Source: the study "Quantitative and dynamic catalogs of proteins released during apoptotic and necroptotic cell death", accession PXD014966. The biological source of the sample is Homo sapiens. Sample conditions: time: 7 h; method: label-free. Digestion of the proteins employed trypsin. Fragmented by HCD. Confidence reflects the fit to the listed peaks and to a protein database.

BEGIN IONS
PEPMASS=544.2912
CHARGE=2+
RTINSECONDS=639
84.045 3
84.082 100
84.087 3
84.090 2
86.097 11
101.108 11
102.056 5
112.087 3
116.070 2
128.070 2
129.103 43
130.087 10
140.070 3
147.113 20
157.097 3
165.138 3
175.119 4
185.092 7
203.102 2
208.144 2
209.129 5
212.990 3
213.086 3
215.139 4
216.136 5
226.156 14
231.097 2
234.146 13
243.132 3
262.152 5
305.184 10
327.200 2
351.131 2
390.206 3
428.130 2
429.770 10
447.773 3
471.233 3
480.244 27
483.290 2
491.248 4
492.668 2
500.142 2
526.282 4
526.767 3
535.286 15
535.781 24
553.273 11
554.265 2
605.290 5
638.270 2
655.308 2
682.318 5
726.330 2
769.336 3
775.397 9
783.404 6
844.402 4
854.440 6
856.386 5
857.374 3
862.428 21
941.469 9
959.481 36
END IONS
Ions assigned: 147.113: y1 +K, 234.146: y2 +S, 305.184: y3 +A, 491.248: y5 +GE, 605.290: y6 +N, 775.397: y8 +GL, 862.428: y9 +S, 959.481: y10 +P, 480.244: y10²⁺, 226.156: b2 +KP, 483.290: b5 +SGL, 783.404: b8 +NGE, 854.440: b9 +A, 941.469: b10 +S, 129.103: y1-H2O, 130.087: y1-NH3, 216.136: y2-H2O, 208.144: b2-H2O, 209.129: b2-NH3, 101.108: a1, 535.286: parent-H2O²⁺, 535.781: parent-NH3²⁺, 157.097: internal PS-CO, 185.092: internal PS, 84.045: imm(E-H2O), 84.082: imm(K-NH3), 86.097: imm(L/I), 102.056: imm(E)
Call: KPSGLNGEASK [very high, 99%]
PTMs: none
Formula: C45H78N14O17
Precursor error: +0.8 ppm
Intensity explained: 78%
Backbone bonds with an ion: 8 of 10
Protein: CD44 antigen (CD44, P16070)
Taxon: Homo sapiens
Observed mass: 1086.568 Da
Order not fixed by the main ion series: G4-L5, G7-E8